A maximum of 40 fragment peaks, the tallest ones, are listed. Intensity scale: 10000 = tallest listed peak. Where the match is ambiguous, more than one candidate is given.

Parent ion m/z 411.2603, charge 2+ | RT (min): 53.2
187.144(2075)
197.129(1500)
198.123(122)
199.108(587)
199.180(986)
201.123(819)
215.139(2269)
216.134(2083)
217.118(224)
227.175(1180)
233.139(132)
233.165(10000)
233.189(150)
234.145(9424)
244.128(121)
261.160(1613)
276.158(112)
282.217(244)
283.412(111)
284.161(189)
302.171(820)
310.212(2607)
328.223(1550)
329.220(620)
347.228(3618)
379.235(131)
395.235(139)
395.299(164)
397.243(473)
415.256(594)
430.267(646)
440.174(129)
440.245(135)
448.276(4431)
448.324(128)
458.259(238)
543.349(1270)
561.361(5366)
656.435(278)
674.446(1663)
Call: FLLTLSK
Conf.: 0.99
Lower-ranked matches: none close
Modified residues: none | Formula: C40H68N8O10 | Mass error: +0.3 ppm | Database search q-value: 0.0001 | Species: Leishmania mexicana | Order not fixed by the main ion series: S6-K7
Peak identities: a2 (233.17); y2 (234.15); y5 (561.36); y4 (448.28); y3 (347.23); internal-LLT-H2O (310.21); internal-LT (215.14); y2-H2O (216.13); internal-LT-CO (187.14); y6 (674.45); b2 (261.16); internal-LLT (328.22); internal-LT-H2O (197.13); y5-H2O (543.35); internal-LL (227.18); internal-LL-CO (199.18); internal-TLS (302.17); internal-LS (201.12); y4-H2O (430.27); y3-H2O (329.22); internal-LTLS (415.26); y6-H2O (656.44); y2-NH3 (217.12); internal-TLS-H2O (284.16)

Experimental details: Sample organism: Leishmania mexicana MHOM/GT/2001/U1103. The sample: strain: MHOM/GT/2001/U1103 Cas9 T7; material: flagellar skeletons (axonemes) of promastigotes; genotype: parental (Cas9 T7); extract: detergent- and salt-insoluble flagellar skeleton fraction. Proteins were digested with trypsin. Spectra were recorded on Q Exactive using HCD fragmentation.